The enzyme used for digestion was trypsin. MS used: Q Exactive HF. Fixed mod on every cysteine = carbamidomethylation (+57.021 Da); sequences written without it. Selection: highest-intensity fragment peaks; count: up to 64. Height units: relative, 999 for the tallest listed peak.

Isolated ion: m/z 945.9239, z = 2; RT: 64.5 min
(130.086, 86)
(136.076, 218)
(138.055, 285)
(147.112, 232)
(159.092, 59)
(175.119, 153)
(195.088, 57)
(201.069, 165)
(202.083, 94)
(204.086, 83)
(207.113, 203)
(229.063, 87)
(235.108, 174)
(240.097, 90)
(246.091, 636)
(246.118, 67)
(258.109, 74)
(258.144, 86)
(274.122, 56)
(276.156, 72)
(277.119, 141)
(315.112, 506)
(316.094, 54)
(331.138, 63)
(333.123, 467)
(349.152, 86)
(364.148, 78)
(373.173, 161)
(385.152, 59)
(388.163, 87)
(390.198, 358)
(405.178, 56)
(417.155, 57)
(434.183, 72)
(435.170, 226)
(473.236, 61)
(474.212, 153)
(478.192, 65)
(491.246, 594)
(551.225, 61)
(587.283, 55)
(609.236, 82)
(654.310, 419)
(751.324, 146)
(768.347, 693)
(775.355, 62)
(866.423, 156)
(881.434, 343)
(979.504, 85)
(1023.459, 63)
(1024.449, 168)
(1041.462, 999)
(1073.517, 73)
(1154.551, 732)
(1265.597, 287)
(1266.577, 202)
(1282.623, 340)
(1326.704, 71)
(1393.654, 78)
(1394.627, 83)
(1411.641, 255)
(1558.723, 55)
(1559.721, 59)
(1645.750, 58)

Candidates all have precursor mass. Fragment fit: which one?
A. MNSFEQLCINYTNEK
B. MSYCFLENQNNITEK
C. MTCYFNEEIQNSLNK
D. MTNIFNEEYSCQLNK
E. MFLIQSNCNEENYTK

Option: A; peptide: MNSFEQLCINYTNEK. In terms of matched b and y ions, the counts are 16 for A, 2 for B, 1 for C, 2 for D and 2 for E.

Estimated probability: 99%
Assigned peaks: 130.086 y1-NH3 | 136.076 imm Y | 147.112 y1 | 202.083 internal-NS | 207.113 internal-SF-CO | 229.063 b2-NH3 | 235.108 internal-SF | 240.097 internal-EQ-H2O | 246.091 b2 | 258.109 internal-EQ | 258.144 y2-H2O | 274.122 internal-LC | 276.156 y2 | 277.119 internal-FE | 315.112 b3-H2O | 316.094 b3-NH3 | 331.138 internal-NSF-H2O | 333.123 b3 | 349.152 internal-NSF | 364.148 internal-SFE | 373.173 y3-NH3 | 388.163 internal-CIN | 390.198 y3 | 405.178 internal-FEQ | 473.236 y4-H2O | 478.192 internal-NSFE | 491.246 y4 | 551.225 internal-CINY | 609.236 b5 | 654.310 y5 | 751.324 y6-NH3 | 768.347 y6 | 881.434 y7 | 1023.459 y8-H2O | 1024.449 y8-NH3 | 1041.462 y8 | 1154.551 y9 | 1265.597 y10-NH3 | 1282.623 y10 | 1393.654 y11-H2O | 1394.627 y11-NH3 | 1411.641 y11 | 1558.723 y12 | 1559.721 y12 13C | 1645.750 y13